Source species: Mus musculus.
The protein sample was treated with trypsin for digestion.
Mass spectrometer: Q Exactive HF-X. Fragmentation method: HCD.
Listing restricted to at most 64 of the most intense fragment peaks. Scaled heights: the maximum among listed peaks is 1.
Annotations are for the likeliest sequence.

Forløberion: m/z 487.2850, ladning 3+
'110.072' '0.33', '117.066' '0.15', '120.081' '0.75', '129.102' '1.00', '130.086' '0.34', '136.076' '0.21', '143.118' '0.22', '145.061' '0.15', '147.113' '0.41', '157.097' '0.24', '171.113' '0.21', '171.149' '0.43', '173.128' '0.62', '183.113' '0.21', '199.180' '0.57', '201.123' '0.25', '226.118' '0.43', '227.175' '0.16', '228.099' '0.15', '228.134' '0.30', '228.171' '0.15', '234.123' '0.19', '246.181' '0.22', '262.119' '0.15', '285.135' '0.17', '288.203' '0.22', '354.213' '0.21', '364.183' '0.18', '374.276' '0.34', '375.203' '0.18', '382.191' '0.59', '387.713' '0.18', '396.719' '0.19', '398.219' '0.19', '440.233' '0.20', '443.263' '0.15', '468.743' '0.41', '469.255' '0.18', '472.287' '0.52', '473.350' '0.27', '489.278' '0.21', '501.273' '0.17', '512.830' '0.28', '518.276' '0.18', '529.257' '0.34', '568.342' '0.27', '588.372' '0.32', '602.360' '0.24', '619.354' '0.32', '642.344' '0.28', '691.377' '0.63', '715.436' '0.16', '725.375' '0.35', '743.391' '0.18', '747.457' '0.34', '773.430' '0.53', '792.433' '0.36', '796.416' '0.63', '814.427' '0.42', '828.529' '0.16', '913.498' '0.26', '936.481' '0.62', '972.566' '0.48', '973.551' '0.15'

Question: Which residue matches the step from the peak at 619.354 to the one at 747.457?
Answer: The gap comes to 128.103. The residue that fits is lysine (K), residue mass 128.095.

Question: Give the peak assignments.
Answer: y2 288.20, y4 472.29, y5 619.35, y6 747.46, y8 972.57, b2 228.13, b3 375.20, imm(F) 120.08

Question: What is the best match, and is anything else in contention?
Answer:
  LNFLPQKFPSLR: 99%
Looks chimeric with: MLHFLTAVVGSTCDVKVK (4+), giving y1 147.11, y2 246.18, y3 374.28, b3 382.19, b4 529.26, y5 588.37, b5 642.34, y6 691.38, b6 743.39, y7 792.43, b7 814.43, b8 913.50, y9 936.48